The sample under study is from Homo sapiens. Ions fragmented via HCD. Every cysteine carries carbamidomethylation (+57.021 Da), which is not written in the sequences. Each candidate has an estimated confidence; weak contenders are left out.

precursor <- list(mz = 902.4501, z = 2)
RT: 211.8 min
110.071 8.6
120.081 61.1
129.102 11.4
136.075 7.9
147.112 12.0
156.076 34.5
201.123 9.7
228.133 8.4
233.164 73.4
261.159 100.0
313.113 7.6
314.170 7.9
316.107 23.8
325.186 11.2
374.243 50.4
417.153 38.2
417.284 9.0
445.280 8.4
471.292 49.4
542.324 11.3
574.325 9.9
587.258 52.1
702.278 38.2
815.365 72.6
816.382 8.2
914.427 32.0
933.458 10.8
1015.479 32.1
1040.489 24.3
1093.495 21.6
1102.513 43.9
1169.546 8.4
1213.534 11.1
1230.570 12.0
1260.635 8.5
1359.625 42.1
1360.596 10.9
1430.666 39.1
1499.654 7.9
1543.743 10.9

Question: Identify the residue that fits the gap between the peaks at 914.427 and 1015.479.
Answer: The gap amounts to 101.052; the matching residue is threonine (T) at residue mass 101.048.

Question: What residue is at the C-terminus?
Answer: Residue: histidine (H).

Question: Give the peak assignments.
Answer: Imm-H (110.07) | Imm-F (120.08) | y1 (156.08) | int. TV (201.12) | a2 (233.16) | b2 (261.16) | int. LAE (314.17) | y2 (316.11) | b3 (374.24) | y3 (417.15) | a4 (417.28) | b4 (445.28) | b5 (574.33) | y5 (587.26) | y6 (702.28) | y7 (815.37) | y8 (914.43) | y9 (1015.48) | y10 (1102.51) | y11-17 (1213.53) | y11 (1230.57) | y12 (1359.63) | y13 (1430.67) | y14 (1543.74)

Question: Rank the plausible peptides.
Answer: FILAEQSTVIN[Deamidated]GITCH (0.99)